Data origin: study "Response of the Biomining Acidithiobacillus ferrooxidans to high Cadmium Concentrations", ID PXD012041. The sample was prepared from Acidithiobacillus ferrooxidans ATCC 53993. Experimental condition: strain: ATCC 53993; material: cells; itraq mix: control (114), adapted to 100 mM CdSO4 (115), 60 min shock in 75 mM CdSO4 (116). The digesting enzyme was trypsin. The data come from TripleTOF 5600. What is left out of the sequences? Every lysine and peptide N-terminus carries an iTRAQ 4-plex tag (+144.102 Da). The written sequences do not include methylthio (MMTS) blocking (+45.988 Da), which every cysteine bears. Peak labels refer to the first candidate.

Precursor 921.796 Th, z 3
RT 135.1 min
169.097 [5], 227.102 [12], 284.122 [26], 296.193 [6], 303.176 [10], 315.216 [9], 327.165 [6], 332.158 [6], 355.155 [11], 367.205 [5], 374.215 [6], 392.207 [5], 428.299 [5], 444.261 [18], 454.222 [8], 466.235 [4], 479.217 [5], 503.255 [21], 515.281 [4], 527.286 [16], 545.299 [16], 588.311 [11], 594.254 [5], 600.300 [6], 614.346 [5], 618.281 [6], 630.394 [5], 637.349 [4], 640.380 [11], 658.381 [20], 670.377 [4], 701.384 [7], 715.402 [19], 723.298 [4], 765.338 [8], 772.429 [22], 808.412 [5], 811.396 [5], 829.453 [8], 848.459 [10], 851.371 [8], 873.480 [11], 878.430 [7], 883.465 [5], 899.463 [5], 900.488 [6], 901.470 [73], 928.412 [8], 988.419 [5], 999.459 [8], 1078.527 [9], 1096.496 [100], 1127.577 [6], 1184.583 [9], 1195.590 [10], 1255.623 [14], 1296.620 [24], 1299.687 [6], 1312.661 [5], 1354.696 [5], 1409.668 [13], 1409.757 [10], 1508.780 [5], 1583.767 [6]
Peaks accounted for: 303.176 y2 +QR | 374.215 y3 +A | 503.255 y4 +E | 618.281 y5 +D | 765.338 y6 +F | 928.412 y7 +Y | 999.459 y8 +A | 1096.496 y9 +P | 1195.590 y10 +V | 1296.620 y11 +T | 1508.780 y13 +VI | 315.216 b2 +AV | 444.261 b3 +E | 545.299 b4 +T | 658.381 b5 +L | 715.402 b6 +G | 772.429 b7 +G | 901.470 b8 +E | 1127.577 b10 +PE | 1184.583 b11 +G | 1255.623 b12 +A | 1354.696 b13 +V | 527.286 b4-H2O | 640.380 b5-H2O | 883.465 b8-H2O | 630.394 a5 | 873.480 a8 | 169.097 internal PA | 227.102 internal EP | 284.122 internal GEP | 332.158 internal PAY | 594.254 internal PAYFD | 723.298 internal PAYFDE
Call: AVETLGGEPEGAVITVPAYFDEAQR (prob. 99%)
Bonds covered: 21 of 24 | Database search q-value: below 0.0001 | From protein: Chaperone protein HscA homolog (hscA, B5ENY5) | Location: 141-165 | Observed mass: 2762.366 Da